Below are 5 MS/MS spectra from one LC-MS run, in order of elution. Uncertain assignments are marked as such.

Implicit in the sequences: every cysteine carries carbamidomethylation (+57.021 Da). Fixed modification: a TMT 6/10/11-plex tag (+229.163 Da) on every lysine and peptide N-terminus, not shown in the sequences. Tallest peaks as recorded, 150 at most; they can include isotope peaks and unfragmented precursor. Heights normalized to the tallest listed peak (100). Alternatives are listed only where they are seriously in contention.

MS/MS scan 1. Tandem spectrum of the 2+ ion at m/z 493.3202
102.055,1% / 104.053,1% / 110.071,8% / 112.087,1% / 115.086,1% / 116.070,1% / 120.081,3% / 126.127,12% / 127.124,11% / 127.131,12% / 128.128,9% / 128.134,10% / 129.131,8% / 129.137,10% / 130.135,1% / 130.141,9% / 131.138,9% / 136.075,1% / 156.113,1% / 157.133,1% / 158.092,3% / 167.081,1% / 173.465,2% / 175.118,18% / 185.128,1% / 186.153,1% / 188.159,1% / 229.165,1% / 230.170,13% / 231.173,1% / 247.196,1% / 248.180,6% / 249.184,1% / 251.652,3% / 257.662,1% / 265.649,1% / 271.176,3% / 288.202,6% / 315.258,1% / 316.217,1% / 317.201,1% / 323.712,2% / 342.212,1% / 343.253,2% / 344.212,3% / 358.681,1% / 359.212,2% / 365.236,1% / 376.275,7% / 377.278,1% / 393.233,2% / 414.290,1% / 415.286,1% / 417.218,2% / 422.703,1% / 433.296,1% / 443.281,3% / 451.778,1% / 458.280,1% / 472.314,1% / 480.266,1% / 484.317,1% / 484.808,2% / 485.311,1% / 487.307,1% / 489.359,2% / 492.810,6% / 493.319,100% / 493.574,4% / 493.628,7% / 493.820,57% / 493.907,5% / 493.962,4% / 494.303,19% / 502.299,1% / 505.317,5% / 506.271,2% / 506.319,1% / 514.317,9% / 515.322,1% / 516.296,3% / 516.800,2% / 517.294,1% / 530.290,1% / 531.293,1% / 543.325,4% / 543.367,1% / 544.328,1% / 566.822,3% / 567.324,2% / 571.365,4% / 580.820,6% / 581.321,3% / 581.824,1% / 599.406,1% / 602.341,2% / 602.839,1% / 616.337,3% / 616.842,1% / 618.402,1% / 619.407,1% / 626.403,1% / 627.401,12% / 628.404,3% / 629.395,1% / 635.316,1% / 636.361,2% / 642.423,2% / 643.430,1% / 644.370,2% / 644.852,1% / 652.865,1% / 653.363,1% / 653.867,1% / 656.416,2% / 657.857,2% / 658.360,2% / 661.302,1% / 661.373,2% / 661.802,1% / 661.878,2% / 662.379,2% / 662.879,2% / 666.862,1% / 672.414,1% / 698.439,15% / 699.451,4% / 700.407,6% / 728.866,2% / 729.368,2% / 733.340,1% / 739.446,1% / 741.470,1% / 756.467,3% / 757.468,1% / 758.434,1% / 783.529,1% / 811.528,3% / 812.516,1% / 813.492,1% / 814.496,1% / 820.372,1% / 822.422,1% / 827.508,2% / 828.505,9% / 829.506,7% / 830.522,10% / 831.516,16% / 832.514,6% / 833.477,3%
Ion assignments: {"493.319": "p^2+", "493.820": "p^2+ 13C", "175.118": "y1", "698.439": "b5", "230.170": "tag ion", "627.401": "b4", "126.127": "reporter ion", "127.131": "reporter ion", "127.124": "reporter ion", "128.134": "reporter ion", "129.137": "reporter ion", "131.138": "reporter ion", "514.317": "b3", "130.141": "reporter ion", "128.128": "reporter ion", "129.131": "reporter ion", "288.202": "y2", "443.281": "b2", "344.212": "b1", "158.092": "y1-NH3", "271.176": "y2-NH3", "628.404": "b4 13C", "811.528": "b6", "484.808": "p-NH3^2+", "642.423": "y6", "112.087": "imm(R-NH3)", "415.286": "a2", "342.212": "y3-NH3", "599.406": "a4", "515.322": "b3 13C", "130.135": "reporter ion", "485.311": "p-NH3^2+ 13C", "231.173": "tag ion 13C", "316.217": "a1", "643.430": "y6 13C", "484.317": "p-H2O^2+", "783.529": "a6"}
ID: NVALALR (fair, 75%)
Probably co-isolated: IAELSGCVNQR [z=3] - b2 414.290, y3 417.218, b4 656.416, y6 733.340, y7 820.372

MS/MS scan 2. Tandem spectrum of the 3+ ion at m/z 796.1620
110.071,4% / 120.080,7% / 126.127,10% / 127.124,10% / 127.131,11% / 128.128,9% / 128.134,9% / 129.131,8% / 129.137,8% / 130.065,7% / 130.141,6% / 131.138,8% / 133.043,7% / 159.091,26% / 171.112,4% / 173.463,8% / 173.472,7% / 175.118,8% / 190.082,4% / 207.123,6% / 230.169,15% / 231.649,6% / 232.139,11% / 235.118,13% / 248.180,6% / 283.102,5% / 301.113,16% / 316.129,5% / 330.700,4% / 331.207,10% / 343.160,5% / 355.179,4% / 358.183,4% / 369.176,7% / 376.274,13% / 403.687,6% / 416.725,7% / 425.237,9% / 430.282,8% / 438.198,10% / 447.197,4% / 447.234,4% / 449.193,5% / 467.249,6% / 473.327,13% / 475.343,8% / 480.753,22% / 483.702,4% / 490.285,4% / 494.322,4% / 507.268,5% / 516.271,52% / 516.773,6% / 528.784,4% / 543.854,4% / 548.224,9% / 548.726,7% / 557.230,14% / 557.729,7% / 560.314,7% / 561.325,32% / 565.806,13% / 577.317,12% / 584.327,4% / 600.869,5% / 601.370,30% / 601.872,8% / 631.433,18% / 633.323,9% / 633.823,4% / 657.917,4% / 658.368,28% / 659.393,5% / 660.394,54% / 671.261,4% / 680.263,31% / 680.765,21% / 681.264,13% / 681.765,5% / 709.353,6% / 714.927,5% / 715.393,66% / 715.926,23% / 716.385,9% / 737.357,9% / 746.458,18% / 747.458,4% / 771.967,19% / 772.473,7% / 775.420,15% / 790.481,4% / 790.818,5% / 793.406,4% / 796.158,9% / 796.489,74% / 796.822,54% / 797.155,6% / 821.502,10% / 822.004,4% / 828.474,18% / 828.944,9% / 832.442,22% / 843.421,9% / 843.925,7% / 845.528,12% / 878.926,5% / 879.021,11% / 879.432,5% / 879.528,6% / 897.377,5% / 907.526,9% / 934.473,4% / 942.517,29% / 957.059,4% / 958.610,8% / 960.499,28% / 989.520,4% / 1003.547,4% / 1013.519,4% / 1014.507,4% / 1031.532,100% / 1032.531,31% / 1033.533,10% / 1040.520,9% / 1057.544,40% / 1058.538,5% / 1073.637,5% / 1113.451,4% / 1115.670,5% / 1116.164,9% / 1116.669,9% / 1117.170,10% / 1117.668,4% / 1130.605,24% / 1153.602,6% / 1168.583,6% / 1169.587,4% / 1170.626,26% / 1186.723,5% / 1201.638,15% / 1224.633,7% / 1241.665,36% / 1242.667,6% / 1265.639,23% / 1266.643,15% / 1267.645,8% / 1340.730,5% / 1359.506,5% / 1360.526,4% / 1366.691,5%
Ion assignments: -
ID: no reliable match
Seems to contain ions of: VGKPFVDIDIVDGVVK [z=3] - y1 376.274, y2 475.343, y4 631.433, y5 746.458, y6 845.528, y7 958.610, y8 1073.637, y9 1186.723

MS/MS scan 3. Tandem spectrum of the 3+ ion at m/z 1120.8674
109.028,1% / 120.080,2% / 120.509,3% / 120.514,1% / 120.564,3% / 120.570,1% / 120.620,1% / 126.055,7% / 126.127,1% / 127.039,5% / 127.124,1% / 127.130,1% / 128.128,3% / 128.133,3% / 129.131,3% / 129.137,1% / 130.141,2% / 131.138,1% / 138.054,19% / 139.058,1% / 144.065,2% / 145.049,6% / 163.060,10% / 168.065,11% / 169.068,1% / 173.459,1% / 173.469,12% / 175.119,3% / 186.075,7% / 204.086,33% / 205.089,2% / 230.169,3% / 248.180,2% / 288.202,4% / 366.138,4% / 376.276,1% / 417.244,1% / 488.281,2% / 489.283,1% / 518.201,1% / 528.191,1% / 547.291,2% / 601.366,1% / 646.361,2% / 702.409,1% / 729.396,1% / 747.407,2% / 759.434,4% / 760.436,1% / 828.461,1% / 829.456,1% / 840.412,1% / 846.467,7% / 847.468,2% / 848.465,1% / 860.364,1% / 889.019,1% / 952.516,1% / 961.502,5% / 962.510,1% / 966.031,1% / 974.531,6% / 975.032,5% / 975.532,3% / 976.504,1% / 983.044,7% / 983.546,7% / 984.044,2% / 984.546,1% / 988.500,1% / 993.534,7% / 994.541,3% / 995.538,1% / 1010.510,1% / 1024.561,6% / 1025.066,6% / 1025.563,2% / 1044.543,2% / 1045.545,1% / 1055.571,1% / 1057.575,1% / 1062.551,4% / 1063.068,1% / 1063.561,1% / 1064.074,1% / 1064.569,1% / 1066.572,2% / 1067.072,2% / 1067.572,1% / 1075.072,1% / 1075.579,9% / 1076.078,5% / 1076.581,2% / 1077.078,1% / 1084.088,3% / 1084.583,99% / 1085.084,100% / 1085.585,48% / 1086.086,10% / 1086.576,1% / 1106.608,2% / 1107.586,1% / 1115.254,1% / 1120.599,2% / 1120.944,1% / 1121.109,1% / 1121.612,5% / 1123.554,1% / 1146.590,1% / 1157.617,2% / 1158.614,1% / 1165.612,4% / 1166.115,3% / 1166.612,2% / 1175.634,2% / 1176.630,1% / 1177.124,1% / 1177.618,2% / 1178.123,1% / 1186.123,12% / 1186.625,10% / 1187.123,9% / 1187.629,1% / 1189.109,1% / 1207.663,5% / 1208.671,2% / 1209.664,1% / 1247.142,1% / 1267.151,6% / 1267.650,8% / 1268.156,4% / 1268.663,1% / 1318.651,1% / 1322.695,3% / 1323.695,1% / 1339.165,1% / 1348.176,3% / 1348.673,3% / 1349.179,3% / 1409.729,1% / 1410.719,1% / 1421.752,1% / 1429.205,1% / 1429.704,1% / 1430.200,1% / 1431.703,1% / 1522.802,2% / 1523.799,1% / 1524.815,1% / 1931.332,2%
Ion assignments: -
ID: unidentified

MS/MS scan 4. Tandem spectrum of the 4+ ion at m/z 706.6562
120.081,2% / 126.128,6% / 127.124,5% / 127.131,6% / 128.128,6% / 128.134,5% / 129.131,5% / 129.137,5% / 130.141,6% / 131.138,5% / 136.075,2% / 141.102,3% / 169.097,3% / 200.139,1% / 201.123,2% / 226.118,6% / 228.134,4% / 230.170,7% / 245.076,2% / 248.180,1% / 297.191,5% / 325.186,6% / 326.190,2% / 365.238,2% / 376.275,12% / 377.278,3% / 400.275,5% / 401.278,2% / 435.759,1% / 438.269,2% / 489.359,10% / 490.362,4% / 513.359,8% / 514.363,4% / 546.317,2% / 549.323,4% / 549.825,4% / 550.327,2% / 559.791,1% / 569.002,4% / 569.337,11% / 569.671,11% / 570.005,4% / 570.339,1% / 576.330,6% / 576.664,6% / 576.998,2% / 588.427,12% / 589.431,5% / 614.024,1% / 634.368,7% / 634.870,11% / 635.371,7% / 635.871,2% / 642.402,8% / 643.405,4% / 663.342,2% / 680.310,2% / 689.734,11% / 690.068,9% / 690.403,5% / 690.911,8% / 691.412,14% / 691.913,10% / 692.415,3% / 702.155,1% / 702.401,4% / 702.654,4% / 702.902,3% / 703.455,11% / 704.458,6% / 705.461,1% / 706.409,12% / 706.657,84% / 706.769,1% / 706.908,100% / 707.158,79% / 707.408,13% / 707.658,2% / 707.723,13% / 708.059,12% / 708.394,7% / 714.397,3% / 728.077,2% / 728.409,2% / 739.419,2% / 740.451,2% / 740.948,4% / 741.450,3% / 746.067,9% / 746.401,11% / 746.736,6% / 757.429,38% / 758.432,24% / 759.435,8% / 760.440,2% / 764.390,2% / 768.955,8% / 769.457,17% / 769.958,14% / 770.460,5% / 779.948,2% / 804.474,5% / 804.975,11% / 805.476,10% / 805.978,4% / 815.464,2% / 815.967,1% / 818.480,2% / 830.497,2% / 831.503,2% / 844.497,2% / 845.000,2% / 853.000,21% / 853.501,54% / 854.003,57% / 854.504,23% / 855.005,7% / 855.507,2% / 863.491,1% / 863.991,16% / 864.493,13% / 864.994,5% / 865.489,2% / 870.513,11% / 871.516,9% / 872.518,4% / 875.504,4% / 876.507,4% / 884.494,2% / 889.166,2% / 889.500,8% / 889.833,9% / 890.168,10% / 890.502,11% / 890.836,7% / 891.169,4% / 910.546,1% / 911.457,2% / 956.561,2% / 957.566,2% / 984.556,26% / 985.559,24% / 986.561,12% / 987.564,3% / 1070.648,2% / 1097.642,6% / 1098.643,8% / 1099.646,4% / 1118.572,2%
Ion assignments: -
ID: unassigned

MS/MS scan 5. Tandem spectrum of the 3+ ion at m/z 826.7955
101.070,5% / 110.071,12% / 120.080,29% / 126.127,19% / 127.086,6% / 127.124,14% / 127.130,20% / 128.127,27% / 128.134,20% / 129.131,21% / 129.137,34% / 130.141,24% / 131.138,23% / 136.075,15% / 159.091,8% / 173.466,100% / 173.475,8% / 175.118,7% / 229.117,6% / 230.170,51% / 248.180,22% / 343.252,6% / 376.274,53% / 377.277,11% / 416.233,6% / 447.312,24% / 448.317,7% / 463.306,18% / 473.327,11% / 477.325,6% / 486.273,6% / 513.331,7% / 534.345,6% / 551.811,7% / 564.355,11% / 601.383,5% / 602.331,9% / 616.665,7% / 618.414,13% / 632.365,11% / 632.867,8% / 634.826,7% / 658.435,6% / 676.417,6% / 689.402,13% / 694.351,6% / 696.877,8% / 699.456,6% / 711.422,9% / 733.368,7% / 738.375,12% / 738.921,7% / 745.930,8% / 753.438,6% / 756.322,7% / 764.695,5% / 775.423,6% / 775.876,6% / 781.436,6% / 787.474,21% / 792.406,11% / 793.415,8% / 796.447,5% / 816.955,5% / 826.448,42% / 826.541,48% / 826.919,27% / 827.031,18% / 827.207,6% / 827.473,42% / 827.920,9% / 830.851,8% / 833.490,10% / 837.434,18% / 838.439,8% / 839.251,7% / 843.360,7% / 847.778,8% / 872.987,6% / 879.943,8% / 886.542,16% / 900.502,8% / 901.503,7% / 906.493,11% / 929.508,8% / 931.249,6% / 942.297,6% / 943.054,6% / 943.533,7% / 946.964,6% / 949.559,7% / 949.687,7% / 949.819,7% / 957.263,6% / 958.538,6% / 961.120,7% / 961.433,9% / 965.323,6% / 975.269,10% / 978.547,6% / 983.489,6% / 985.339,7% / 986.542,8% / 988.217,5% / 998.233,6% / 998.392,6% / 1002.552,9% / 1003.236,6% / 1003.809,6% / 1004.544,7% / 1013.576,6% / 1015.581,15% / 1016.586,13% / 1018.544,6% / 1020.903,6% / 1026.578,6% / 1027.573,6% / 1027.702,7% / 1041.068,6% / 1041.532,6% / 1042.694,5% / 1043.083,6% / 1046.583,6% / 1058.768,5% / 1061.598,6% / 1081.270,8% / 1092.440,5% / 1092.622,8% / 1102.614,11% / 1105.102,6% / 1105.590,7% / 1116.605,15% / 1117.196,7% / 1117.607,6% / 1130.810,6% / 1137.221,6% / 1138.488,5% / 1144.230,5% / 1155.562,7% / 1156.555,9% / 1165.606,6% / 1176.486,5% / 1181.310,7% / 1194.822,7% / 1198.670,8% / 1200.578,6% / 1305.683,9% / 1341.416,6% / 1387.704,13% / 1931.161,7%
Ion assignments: -
ID: not identified

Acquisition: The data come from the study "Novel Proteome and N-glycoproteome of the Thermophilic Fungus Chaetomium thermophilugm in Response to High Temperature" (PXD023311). Species of origin: Thermochaetoides thermophila. The sample: strain: CGMCC 3.17990; material: mycelium; medium: CCM medium; time: 3 days growth; temperature: 30, 50 and 55 °C mixed in one TMT set; fraction: 10. Cleaved with trypsin. Instrument used: Q Exactive Plus. Fragmentation used: HCD.